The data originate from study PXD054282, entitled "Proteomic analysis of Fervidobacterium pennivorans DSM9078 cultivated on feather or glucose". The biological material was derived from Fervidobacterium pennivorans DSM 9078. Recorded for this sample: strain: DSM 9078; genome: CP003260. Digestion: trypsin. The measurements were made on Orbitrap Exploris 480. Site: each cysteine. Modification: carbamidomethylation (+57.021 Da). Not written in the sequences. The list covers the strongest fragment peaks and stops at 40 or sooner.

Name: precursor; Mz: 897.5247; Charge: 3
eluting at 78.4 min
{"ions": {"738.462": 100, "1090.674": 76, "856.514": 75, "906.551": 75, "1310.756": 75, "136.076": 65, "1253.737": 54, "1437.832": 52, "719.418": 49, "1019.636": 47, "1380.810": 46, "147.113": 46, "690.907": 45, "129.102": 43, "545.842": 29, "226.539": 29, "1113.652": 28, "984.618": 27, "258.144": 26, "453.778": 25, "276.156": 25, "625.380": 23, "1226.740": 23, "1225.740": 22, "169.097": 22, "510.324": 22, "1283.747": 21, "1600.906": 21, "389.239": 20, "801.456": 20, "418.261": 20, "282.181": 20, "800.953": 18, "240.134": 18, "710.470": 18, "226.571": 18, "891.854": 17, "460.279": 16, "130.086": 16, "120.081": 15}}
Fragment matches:
129.102,y1-H2O
130.086,y1-NH3
136.076,imm. Y
147.113,y1
169.097,int PA
258.144,y2-H2O
276.156,y2
282.181,int IPA
389.239,y3
418.261,b8^2+
453.778,b9^2+
460.279,y4
510.324,b10^2+
545.842,b11^2+
625.380,b6
690.907,y13^2+
710.470,a7
719.418,y14^2+
738.462,b7
800.953,y15^2+
801.456,y15^2+ M+1
856.514,y8
891.854,p-NH3^3+
906.551,b9
984.618,y9
1019.636,b10
1090.674,b11
1113.652,y10
1225.740,a12
1226.740,y11
1253.737,b12
1283.747,y12
1310.756,b13
1380.810,y13
1437.832,y14
1600.906,y15
Matches: {"LRAQGVIPAIAYGPGLEKPVSLALEK": "99%"}
Modified residues: none; Formula: C124H208N32O34; Precursor mass error: -0.3 ppm; Matched intensity: 94%; Observed mass: 2689.552 Da; Residues whose order the peaks leave open: L1-V6, P19-L22